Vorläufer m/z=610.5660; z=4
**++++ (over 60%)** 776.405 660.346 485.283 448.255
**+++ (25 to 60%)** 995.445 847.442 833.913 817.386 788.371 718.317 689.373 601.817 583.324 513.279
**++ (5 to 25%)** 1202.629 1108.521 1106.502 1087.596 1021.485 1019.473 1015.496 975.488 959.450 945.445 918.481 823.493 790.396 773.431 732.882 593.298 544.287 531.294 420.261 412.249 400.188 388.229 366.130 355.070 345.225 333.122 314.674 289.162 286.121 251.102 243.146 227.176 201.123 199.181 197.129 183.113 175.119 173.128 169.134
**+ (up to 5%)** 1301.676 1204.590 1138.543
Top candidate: NRELFISDYVDTYHAAALRGK
Conf.: very high
Competing matches: none
Precursor error: +0.3 ppm; Backbone bonds with an ion: 10 of 20; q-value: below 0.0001
Explained peaks: y8 (823.49), y8^2 (412.25), y10 +TY (1087.60), y11 +D (1202.63), y11^2 (601.82), y13^2 +YV (732.88), y14^2 +D (790.40), y15^2 +S (833.91), b3 +NRE (400.19), b4 +L (513.28), b5 +F (660.35), b6 +I (773.43), b8 +SD (975.49), b9 +Y (1138.54), y11-NH3^2 (593.30), a4 (485.28), internal SDY (366.13)

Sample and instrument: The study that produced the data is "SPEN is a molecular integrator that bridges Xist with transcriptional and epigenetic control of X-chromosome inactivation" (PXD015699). Origin (species): Mus musculus. Sample details: material: nuclear extract; extract: GFP-trap immunoprecipitate. The protease used was trypsin. The fragmentation method was HCD, and the measurements were made on Q Exactive HF-X.